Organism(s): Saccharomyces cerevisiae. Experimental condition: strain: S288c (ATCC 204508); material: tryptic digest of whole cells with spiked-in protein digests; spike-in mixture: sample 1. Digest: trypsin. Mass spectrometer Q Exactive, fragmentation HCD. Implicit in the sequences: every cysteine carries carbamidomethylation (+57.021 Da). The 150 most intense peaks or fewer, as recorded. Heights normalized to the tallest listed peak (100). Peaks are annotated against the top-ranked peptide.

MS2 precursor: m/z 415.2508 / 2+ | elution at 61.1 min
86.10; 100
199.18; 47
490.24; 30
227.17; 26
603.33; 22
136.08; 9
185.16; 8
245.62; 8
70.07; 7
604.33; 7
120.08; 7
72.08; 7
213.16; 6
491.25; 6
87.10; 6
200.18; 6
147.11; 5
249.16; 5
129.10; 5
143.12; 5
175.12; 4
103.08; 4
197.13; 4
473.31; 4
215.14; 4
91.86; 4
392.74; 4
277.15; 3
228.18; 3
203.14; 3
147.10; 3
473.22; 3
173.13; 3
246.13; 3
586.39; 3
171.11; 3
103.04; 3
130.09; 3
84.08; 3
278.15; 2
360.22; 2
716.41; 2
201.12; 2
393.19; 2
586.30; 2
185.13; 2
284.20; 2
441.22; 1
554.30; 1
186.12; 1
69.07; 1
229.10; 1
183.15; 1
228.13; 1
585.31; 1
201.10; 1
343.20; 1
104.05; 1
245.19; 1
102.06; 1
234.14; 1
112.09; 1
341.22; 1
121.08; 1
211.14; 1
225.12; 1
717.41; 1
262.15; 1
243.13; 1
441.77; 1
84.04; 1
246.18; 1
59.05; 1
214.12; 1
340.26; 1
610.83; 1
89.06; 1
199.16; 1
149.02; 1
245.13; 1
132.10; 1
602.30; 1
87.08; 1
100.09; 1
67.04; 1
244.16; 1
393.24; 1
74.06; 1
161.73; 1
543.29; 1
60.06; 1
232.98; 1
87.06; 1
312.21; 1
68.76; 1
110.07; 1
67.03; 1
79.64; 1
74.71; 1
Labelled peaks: 175.12 y1; 262.15 y2; 393.19 y3; 490.24 y4; 245.62 y4(2+); 603.33 y5; 716.41 y6; 227.17 b2; 340.26 b3; 245.13 y2-NH3; 473.22 y4-NH3; 585.31 y5-H2O; 586.30 y5-NH3; 199.18 a2; 183.15 int(LP-CO); 201.10 int(PM-CO); 211.14 int(LP); 229.10 int(PM); 70.07 imm. P; 86.10 imm. L/I; 104.05 imm. M; 112.09 imm. R-NH3; 87.10 imm. L/I iso1; 200.18 a2 iso1; 228.18 b2 iso1; 246.13 y4(2+) iso1; 491.25 y4 iso1; 604.33 y5 iso1; 717.41 y6 iso1
Leading candidate: IILPMSR
Match confidence: very high
Modified residues: none
Theoretical neutral mass: 828.4891 Da
Mass error: -2.5 ppm
Matched intensity: 67%
Backbone bonds with an ion: 6 of 6
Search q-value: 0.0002
Protein: Vacuolar protein sorting/targeting protein VPS10 (PEP1, P32319)
Position in protein: 331-337
Taxon: Saccharomyces cerevisiae
Neutral mass: 828.487 Da